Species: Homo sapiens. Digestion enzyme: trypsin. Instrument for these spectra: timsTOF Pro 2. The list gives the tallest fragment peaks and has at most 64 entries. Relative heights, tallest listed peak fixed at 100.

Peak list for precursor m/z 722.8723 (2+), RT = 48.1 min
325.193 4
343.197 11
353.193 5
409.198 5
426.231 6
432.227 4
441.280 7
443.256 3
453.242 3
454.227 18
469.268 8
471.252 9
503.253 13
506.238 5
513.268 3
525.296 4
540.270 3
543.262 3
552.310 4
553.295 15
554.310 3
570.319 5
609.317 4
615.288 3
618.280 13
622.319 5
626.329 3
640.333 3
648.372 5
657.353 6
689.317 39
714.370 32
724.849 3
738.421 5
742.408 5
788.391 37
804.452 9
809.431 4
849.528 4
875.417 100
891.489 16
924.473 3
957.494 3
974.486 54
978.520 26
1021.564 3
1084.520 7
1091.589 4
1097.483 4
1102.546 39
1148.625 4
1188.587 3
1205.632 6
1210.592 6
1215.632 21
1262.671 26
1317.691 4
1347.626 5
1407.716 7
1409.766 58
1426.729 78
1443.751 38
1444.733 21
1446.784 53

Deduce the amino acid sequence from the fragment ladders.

The 2+ precursor ion, m/z 722.8723, has neutral mass 1443.730 Da.

Reading from the C-terminal end, the y series starts at water plus a proton (19.018):
y ion 432.227: +413.209 = unidentified residues
y ion 503.253: +71.026 = A
y ion 618.280: +115.027 = D
y ion 689.317: +71.037 = A
y ion 788.391: +99.074 = V
y ion 875.417: +87.026 = S
y ion 974.486: +99.069 = V
y ion 1102.546: +128.060 = Q
y ion 1215.632: +113.086 = L/I
Going from the last y ion to the whole peptide (MH+): 229.11 = a mass that would fit Q + T

From a start of one proton (1.007), the b ions read from the N-terminal end:
b ion 343.197: +342.190 = a mass that would fit R + W
b ion 471.252: +128.055 = Q
b ion 570.319: +99.067 = V
b ion 657.353: +87.034 = S

These steps get as far as {229.11}LQVSVADA{413.209}, leaving the gaps open. Read L as L or I.

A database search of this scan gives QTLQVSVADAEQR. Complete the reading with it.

229.11 = QT (calculated 229.106)
413.209 = EQR (calculated 413.202)
Its calculated mass is 1443.732 Da, and the precursor gives 1443.730.

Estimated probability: 0.99
Peak labels: 432.23: y3 | 503.25: y4 | 618.28: y5 | 689.32: y6 | 788.39: y7 | 875.42: y8 | 974.49: y9 | 1102.55: y10 | 1215.63: y11 | 343.20: b3 | 471.25: b4 | 570.32: b5 | 657.35: b6 | 1084.52: y10-H2O | 543.26: y10-NH3++ | 453.24: b4-H2O | 454.23: b4-NH3 | 552.31: b5-H2O | 553.30: b5-NH3 | 640.33: b6-NH3 | 738.42: b7-H2O | 924.47: b9-H2O | 443.26: a4 | 714.37: prec-NH3++ | 1444.73: prec